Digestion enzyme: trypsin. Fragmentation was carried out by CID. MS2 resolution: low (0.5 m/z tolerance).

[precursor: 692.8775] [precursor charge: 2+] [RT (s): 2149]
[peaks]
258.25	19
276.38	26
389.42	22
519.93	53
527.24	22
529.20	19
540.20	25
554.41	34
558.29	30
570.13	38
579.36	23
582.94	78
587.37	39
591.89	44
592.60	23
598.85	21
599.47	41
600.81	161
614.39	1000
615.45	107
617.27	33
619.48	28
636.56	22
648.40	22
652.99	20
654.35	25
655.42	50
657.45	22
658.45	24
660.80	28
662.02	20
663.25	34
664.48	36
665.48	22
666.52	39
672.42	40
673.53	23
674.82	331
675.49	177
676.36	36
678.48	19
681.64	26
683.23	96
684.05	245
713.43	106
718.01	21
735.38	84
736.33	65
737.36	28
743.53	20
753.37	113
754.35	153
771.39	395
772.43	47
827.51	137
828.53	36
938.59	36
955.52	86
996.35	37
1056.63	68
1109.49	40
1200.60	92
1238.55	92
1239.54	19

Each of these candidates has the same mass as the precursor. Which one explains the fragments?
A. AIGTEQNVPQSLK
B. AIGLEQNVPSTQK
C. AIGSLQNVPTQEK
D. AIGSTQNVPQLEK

D, that is, AIGSTQNVPQLEK.

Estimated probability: 99%
Peak labels:
* 614.39 = y5
* 771.39 = b8
* 684.05 = precursor-H2O^2
* 600.81 = y11^2
* 754.35 = b8-NH3
* 827.51 = y7
* 753.37 = b8-H2O
* 615.45 = y5 isotope
* 713.43 = y6
* 1200.60 = y11
* 1238.55 = b12
* 955.52 = y8
* 1056.63 = y9
* 655.42 = b7-NH3
* 772.43 = b8 isotope
* 672.42 = b7
* 1109.49 = b11
* 938.59 = y8-NH3
* 828.53 = y7 isotope
* 558.29 = b6
* 540.20 = b6-H2O
* 654.35 = b7-H2O
* 673.53 = b7 isotope
* 657.45 = y12^2
* 258.25 = y2-H2O
* 1239.54 = b12 isotope